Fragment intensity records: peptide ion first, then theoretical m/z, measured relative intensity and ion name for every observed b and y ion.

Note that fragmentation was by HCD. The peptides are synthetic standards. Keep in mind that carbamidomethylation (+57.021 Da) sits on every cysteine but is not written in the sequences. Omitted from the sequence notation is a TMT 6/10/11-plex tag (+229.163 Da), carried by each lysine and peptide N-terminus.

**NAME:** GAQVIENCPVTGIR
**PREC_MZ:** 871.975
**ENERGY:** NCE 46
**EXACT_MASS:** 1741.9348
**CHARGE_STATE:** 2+
175.119  41 (y1), 287.192  41 (b1), 288.203  5 (y2), 345.224  9 (y3), 358.229  48 (b2), 446.272  7 (y4), 486.287  100 (b3), 545.341  1 (y5), 585.356  64 (b4), 642.393  10 (y6),
698.440  20 (b5), 802.424  3 (y7), 827.482  13 (b6), 916.467  4 (y8), 941.525  7 (b7), 1045.510  2 (y9), 1158.594  2 (y10)

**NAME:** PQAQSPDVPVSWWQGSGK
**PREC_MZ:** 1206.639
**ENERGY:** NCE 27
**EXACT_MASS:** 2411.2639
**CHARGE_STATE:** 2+
376.276  17 (y1), 433.297  22 (y2), 455.282  23 (b2), 520.329  13 (y3), 526.319  27 (b3), 577.351  47 (y4), 654.377  57 (b4), 705.409  28 (y5), 741.409  89 (b5), 891.489  33 (y6),
953.489  100 (b7), 1052.557  87 (b8), 1077.568  15 (y7), 1164.600  23 (y8), 1248.679  18 (b10), 1335.711  6 (b11), 1360.721  52 (y10), 1459.790  31 (y11), 1521.790  5 (b12), 1671.869  15 (y13),
1707.869  5 (b13), 1758.901  8 (y14), 1835.928  2 (b14)

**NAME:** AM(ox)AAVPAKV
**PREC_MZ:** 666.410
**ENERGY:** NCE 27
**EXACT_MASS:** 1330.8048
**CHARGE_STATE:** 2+
301.207  33 (b1), 448.243  12 (b2), 475.344  4 (y2), 519.280  11 (b3), 590.317  19 (b4), 607.870  57 (b8++), 643.434  100 (y4), 689.385  64 (b5), 742.502  12 (y5), 813.540  8 (y6),
857.475  2 (b7), 884.577  5 (y7), 1031.612  8 (y8)

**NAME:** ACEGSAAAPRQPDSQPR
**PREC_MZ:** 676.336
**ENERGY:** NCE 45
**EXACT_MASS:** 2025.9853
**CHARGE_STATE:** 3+
175.119  20 (y1), 272.172  29 (y2), 301.207  17 (b1), 400.230  4 (y3), 461.238  20 (b2), 487.262  100 (y4), 540.781  5 (y9++), 576.299  2 (y10++), 590.281  15 (b3), 600.803  8 (b10++),
602.289  7 (y5), 611.818  1 (y11++), 647.302  19 (b4), 664.833  3 (b11++), 699.342  31 (y6), 719.363  6 (y14++), 734.334  42 (b5), 770.872  20 (b13++), 783.885  1 (y15++), 805.371  47 (b6),
814.388  3 (b14++), 827.401  11 (y7), 863.900  3 (y16++), 876.408  34 (b7), 878.418  4 (b15++), 926.944  2 (b16++), 947.445  19 (b8), 1044.498  2 (b9)

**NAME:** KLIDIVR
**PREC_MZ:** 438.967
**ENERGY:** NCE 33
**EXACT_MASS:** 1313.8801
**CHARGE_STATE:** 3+
175.119  66 (y1), 274.187  2 (y2), 294.218  17 (b1++), 350.760  14 (b2++), 387.271  37 (y3), 407.302  10 (b3++), 464.815  100 (b4++), 502.298  3 (y4), 521.357  22 (b5++), 570.891  10 (b6++),
615.382  2 (y5), 728.466  3 (y6)

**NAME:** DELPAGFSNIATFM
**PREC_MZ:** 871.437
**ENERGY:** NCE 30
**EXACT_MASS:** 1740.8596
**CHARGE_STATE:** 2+
150.058  6 (y1), 297.127  62 (y2), 345.197  8 (b1), 398.174  6 (y3), 474.240  21 (b2), 587.324  100 (b3), 755.414  46 (b5), 812.435  83 (b6), 959.504  60 (b7), 1046.536  29 (b8),
1155.550  8 (y11), 1160.578  88 (b9), 1273.663  48 (b10), 1344.700  29 (b11), 1445.747  12 (b12)

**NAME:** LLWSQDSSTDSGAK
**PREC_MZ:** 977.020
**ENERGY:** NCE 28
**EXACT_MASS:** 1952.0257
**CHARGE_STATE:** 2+
343.254  65 (b1), 376.276  38 (y1), 447.313  9 (y2), 456.338  62 (b2), 504.334  12 (y3), 591.366  100 (y4), 642.418  41 (b3), 706.393  12 (y5), 729.450  18 (b4), 807.441  9 (y6),
857.508  12 (b5), 894.473  12 (y7), 972.535  74 (b6), 981.505  68 (y8), 1059.567  6 (b7), 1096.532  15 (y9), 1224.591  15 (y10), 1311.623  38 (y11), 1362.674  47 (b10), 1497.702  35 (y12),
1577.765  9 (b13), 1610.786  18 (y13)

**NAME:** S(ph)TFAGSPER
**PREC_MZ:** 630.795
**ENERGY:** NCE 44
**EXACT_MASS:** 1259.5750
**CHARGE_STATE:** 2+
175.119  100 (y1), 304.162  2 (y2), 397.169  10 (b1), 401.214  20 (y3), 488.246  6 (y4), 498.216  2 (b2), 545.268  15 (y5), 616.305  18 (y6), 645.285  6 (b3), 716.322  2 (b4),
763.373  16 (y7), 773.343  4 (b5), 864.421  11 (y8)

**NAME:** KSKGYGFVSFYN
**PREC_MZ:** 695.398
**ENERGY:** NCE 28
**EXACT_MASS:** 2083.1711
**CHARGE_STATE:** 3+
133.061  34 (y1), 294.218  4 (b1++), 296.124  50 (y2), 443.193  4 (y3), 516.363  4 (b3++), 530.225  4 (y4), 544.873  1 (b4++), 626.405  7 (b5++), 654.916  5 (b6++), 728.450  24 (b7++),
777.984  50 (b8++), 821.500  81 (b9++), 895.034  100 (b10++), 976.566  28 (b11++)

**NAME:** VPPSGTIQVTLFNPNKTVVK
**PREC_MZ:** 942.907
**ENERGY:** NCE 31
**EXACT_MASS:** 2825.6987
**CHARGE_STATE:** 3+
329.239  60 (b1), 376.276  17 (y1), 426.291  2 (b2), 475.344  4 (y2), 574.413  2 (y3), 622.411  20 (y7++), 667.398  1 (b5), 675.460  5 (y4), 679.432  9 (y8++), 752.966  6 (y9++),
768.445  4 (b6), 809.508  2 (y10++), 860.032  7 (y11++), 881.529  7 (b7), 909.566  5 (y12++), 973.596  5 (y13++), 1009.588  4 (b8), 1030.138  2 (y14++), 1032.718  1 (y5), 1076.630  4 (b16++),
1108.656  4 (b9), 1109.172  1 (y16++), 1127.154  1 (b17++), 1146.761  2 (y6), 1152.688  5 (y17++), 1176.688  4 (b18++), 1201.215  7 (y18++), 1209.704  1 (b10), 1226.222  4 (b19++), 1243.814  14 (y7),
1249.741  100 (y19++), 1322.788  2 (b11), 1357.857  6 (y8), 1469.857  2 (b12), 1504.925  4 (y9), 1583.899  2 (b13), 1719.057  2 (y11)